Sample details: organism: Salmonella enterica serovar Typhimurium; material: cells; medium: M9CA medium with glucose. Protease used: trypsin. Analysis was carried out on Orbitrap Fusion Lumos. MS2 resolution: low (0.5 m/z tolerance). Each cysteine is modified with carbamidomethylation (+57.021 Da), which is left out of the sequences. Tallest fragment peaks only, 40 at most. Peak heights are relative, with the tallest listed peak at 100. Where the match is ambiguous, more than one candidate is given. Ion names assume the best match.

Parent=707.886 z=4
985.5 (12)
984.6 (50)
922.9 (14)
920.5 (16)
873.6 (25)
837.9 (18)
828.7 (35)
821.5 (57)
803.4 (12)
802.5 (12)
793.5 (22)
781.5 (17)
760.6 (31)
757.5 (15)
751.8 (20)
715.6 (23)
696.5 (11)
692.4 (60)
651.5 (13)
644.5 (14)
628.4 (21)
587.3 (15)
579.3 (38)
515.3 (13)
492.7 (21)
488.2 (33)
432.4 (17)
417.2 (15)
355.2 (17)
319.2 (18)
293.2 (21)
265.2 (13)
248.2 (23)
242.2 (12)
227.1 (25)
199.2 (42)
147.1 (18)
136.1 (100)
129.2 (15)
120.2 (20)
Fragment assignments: 129.2 = y1-18, 136.1 = imm. Y, 147.1 = y1, 199.2 = a2, 227.1 = b2, 242.2 = b5(2+), 248.2 = y2, 319.2 = y3, 355.2 = b3, 432.4 = y4, 492.7 = y8(2+), 579.3 = y5, 692.4 = y6, 793.5 = b15-18(2+), 802.5 = b15(2+), 821.5 = y7, 873.6 = b17(2+), 922.9 = b18(2+), 984.6 = y8, 985.5 = y8 iso1
Match: LLQGATLQQALEHVTAAVYEIM(+15.99)IATK (prob. 99%)
Mods: oxidation on M22 | Share of listed intensity explained: 61% | Bond coverage: 13 of 25 | Neutral mass: 2827.515 Da